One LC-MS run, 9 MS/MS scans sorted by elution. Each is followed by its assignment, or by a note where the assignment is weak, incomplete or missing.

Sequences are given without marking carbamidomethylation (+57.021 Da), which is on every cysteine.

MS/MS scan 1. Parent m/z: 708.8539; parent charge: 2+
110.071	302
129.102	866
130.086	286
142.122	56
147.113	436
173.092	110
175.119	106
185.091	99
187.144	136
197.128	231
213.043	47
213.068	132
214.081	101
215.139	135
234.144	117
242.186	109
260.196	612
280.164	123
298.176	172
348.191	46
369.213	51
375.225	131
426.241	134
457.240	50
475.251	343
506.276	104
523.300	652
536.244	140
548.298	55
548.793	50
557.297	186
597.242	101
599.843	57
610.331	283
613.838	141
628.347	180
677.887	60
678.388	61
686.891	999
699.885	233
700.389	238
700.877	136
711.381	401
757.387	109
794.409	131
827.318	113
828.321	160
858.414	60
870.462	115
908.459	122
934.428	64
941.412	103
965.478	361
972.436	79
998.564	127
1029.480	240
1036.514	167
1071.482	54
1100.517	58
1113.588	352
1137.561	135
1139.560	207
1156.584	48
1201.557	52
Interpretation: LTTAGNM[+15.9949]TSPPGPR at M+1
Confidence: almost certain
Could also be: none
Protein match: Cytochrome P450 (DPMN_191085, A0A9D3Y1S4)
Stretches of unproven order: L1-T2, G5-N6, P10-P13
Labelled peaks:
523.300 → y5
711.381 → y7
965.478 → y10-CH4SO
610.331 → y6
1029.480 → y10
197.128 → b2-H2O
298.176 → b3-H2O
1036.514 → y11-CH4SO
187.144 → a2
1137.561 → y12-CH4SO
215.139 → b2
908.459 → y9-CH4SO
175.119 → y1
506.276 → y5-NH3
858.414 → y8
1100.517 → y11
1201.557 → y12
369.213 → b4-H2O

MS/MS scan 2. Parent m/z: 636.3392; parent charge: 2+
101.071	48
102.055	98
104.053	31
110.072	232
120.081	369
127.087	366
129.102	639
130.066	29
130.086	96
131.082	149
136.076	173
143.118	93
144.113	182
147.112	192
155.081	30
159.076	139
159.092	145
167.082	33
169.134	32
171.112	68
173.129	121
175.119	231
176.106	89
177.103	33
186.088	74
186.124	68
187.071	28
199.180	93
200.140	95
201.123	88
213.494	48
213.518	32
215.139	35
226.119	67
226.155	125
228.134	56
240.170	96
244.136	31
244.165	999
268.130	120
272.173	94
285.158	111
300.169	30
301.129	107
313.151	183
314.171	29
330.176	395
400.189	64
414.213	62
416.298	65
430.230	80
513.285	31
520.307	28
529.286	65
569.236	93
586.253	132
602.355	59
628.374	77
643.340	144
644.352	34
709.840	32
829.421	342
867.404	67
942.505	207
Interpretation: SAK[+43.0058]IWNVADPK
Confidence: highly likely
Could also be: none
Mass error: -2.5 ppm
Protein match: Actin-interacting protein 1 (DPMN_067176, A0A9D4BL51)
Stretches of unproven order: S1-A2, N6-V7, A8-D9
Labelled peaks:
244.165 → y2
129.102 → y1-H2O
330.176 → b3
829.421 → y7
942.505 → y8
147.112 → y1
313.151 → b3-NH3
131.082 → a2
159.092 → immonium W
643.340 → y6
159.076 → b2
226.155 → y2-H2O
285.158 → internal NVA
130.086 → y1-NH3
430.230 → y4
414.213 → internal IWN
513.285 → internal IWNV

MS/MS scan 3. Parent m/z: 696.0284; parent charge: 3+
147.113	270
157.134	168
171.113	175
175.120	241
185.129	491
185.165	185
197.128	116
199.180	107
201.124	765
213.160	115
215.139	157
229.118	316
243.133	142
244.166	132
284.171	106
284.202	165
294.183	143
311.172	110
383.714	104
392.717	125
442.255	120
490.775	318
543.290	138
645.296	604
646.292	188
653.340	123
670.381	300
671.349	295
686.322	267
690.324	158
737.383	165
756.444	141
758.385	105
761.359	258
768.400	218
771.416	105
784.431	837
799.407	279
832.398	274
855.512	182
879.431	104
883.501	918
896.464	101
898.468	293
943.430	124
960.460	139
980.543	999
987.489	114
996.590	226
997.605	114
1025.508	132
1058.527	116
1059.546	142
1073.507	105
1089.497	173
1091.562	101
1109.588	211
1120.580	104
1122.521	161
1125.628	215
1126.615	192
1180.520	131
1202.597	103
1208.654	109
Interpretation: GRNIETIVLEQAAM[+15.9949]SATHK at M+1
Confidence: almost certain
Could also be: none
Protein match: Actin-modulator (DPMN_004108, A0A9D4RVD9)
Stretches of unproven order: G1-E5, S15-T17
Labelled peaks:
883.501 → b8
784.431 → b7
671.349 → b6
832.398 → y8
147.113 → y1
761.359 → y7
996.590 → b9
768.400 → y8-CH4SO
1125.628 → b10
1089.497 → y10
690.324 → y6
960.460 → y9
543.290 → y5
1025.508 → y10-CH4SO
392.717 → b7++
943.430 → y9-NH3
653.340 → b6-H2O
442.255 → b8++
284.171 → y2
758.385 → y14++
383.714 → b7-H2O++
1202.597 → y11
896.464 → y9-CH4SO

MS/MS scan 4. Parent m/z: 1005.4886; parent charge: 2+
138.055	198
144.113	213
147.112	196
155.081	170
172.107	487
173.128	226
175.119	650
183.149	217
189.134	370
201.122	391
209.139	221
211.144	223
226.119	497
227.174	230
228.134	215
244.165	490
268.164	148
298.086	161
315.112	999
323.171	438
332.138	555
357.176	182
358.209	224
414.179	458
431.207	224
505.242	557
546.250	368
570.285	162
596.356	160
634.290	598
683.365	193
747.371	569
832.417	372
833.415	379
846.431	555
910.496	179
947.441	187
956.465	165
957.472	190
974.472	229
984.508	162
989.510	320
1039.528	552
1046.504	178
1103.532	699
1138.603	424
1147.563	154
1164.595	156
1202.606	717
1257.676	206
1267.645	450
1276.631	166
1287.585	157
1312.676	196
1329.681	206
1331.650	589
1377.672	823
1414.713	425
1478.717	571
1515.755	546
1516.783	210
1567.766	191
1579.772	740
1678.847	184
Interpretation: K[+43.0058]CVTFEVEQVIEM[+15.9949]NPK
Confidence: more likely than not
Could also be: [+43.0058]-KCVTFEVEQVIEM[+15.9949]NPK [less likely]
These differ only in where the modification sits.
Labelled peaks (top candidate):
315.112 → b2-NH3
1579.772 → y13
1202.606 → y10
1103.532 → y9
634.290 → y5
1331.650 → y11
1478.717 → y12
747.371 → y6
505.242 → y4
332.138 → b2
846.431 → y7
244.165 → y2
414.179 → b3-NH3
1267.645 → y11-CH4SO
1414.713 → y12-CH4SO
1138.603 → y10-CH4SO
201.122 → internal VT
173.128 → internal VT-CO
358.209 → y3
431.207 → b3
228.134 → internal QV
144.113 → a1
147.112 → y1
957.472 → y8-NH3
1678.847 → y14
357.176 → internal VEQ
910.496 → y8-CH4SO
570.285 → y5-CH4SO

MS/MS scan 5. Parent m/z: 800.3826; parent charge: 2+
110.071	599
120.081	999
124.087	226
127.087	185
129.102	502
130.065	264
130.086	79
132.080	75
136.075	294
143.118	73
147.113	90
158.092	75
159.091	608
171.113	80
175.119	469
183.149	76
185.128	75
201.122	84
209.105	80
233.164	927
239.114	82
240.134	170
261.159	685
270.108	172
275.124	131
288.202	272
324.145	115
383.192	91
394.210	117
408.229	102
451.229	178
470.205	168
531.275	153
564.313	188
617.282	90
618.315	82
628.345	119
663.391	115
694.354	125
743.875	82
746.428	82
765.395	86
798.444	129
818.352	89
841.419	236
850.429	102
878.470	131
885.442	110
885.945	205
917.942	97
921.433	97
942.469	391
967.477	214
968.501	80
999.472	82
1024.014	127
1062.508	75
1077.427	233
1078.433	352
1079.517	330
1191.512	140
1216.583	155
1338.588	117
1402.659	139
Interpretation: FIFLGSDNSFCYK at M+2
Confidence: more likely than not
Could also be: none
Labelled peaks:
120.081 → immonium F
233.164 → a2
261.159 → b2
129.102 → y1-H2O
1078.433 → y9 isotope
136.075 → immonium Y
1077.427 → y9
470.205 → y3
408.229 → b3
147.113 → y1
617.282 → y4
818.352 → y6
130.086 → y1-NH3

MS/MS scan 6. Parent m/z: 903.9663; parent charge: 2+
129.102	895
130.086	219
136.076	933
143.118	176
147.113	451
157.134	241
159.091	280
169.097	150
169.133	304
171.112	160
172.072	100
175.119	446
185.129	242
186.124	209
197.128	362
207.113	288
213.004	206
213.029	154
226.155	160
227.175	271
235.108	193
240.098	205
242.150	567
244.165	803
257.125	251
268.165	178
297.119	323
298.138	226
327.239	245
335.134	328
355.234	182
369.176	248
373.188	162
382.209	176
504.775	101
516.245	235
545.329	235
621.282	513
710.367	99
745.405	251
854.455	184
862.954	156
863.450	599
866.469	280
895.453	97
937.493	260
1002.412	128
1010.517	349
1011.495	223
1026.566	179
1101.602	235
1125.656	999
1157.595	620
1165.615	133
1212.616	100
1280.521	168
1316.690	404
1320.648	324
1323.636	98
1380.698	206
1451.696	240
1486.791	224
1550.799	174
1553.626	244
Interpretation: ALGLMYFFTSGKDEVK at M+1
Confidence: almost certain
Could also be: none
Protein match: Obg-like ATPase 1 (DPMN_128752, A0A9D4H1F8)
Stretches of unproven order: A1-L2, T9-K12, D13-V15
Labelled peaks:
136.076 → immonium Y
129.102 → y1-H2O
1157.595 → y10
863.450 → y8
242.150 → b3
147.113 → y1
1316.690 → b12
1010.517 → y9
1320.648 → y11
327.239 → a4
185.129 → b2
157.134 → a2
1451.696 → y12
130.086 → y1-NH3
355.234 → b4

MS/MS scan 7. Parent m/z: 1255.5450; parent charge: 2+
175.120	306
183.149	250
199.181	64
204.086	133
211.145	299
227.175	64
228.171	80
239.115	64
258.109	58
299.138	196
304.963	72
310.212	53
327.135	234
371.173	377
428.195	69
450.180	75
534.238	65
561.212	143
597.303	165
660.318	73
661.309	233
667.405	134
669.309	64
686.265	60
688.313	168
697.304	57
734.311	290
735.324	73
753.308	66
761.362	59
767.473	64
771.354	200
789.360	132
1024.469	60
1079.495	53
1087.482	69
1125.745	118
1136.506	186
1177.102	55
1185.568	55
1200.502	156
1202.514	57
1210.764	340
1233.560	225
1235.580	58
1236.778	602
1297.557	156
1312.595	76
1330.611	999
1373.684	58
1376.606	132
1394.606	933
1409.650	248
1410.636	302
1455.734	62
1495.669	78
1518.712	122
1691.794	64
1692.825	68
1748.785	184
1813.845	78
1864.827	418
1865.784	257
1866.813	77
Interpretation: YYPLCGPYTPPGGFYDGM[+15.9949]FYK at M+1
Confidence: highly likely
Could also be: none
Protein match: Fibrinogen C-terminal domain-containing protein (DPMN_129865, A0A9D4H1Y3)
Stretches of unproven order: P3-C5, G6-Y8, G12-D16, G17-K21
Labelled peaks:
1330.611 → y12-CH4SO
1394.606 → y12
371.173 → internal PLC
327.135 → b2
661.309 → y5
1233.560 → y11-CH4SO
299.138 → a2
1136.506 → y10-CH4SO
688.313 → internal PLCGPY
597.303 → y5-CH4SO
1297.557 → y11
1200.502 → y10
1376.606 → y12-H2O
1495.669 → y13
428.195 → internal PLCG
534.238 → internal YPLC
669.309 → a5
697.304 → b5

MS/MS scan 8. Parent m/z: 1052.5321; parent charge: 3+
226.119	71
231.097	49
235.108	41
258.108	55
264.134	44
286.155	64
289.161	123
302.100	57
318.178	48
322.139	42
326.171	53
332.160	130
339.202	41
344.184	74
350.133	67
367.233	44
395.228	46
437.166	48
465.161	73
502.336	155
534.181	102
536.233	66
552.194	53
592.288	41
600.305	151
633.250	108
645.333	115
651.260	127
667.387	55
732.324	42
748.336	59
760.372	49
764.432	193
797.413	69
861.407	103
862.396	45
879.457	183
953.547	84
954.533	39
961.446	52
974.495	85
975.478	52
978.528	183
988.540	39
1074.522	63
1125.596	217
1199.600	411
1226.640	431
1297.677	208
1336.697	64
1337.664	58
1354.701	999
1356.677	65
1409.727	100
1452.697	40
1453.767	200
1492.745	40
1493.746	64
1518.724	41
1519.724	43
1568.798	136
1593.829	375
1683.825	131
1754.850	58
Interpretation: VWADEFVNLTGETVPSPLPQLTDLQDNR at M+1
Confidence: highly likely
Could also be: none
Protein match: CCHC-type domain-containing protein (DPMN_097485, A0A9D4R4S6)
Stretches of unproven order: V1-W2, A3-F6, V7-N8, T10-V14, P15-S16, P17-L18, P19-Q20, L24-D26, N27-R28
Labelled peaks:
1199.600 → y10
1593.829 → y14
600.305 → y10++
289.161 → y2
645.333 → y5
861.407 → y7
1409.727 → y12
974.495 → y8
797.413 → y14++
286.155 → b2
1074.522 → b9
748.336 → b6
961.446 → b8
760.372 → y6
395.228 → internal PSPL
1519.724 → y27-NH3++
339.202 → internal LPQ

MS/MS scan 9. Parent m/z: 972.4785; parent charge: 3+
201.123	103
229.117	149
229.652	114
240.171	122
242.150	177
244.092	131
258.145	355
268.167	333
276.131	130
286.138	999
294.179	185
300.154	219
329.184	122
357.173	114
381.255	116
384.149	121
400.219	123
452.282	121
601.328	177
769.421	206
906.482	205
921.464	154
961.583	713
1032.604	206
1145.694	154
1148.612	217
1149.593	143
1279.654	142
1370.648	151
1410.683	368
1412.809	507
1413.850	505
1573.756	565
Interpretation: DGLLQDAIDANTLYMMEIHFGSLAFK at M+2
Confidence: highly likely
Could also be: DGLLQDAIDAN[+0.9840]TLYMMEIHFGSLAFK at M+1 [less likely]
The 1 Da shift has two readings: isotope or deamidation.
Protein match: Fascin (DPMN_023724, A0A9D4LMM8)
Stretches of unproven order: D1-L3, L4-L13, E17-I18, F20-A24, F25-K26
Labelled peaks (top candidate):
286.138 → b3
1573.756 → y13
1410.683 → y12
258.145 → a3
300.154 → internal DAI
1148.612 → y10
769.421 → y7
906.482 → y8
294.179 → y2
1279.654 → y11
400.219 → internal ANTL
357.173 → internal LQD

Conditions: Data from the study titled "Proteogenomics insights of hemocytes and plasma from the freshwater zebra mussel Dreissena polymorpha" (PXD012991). Biological source: Dreissena polymorpha. Proteogenomic study of zebra mussel hemolymph combining RNA-seq-derived protein databases with shotgun proteomics to discover immune proteins in hemocytes and plasma. Four hemolymph-derived protein samples were analysed. Cleavage enzyme: trypsin. Acquisition was done on Q Exactive.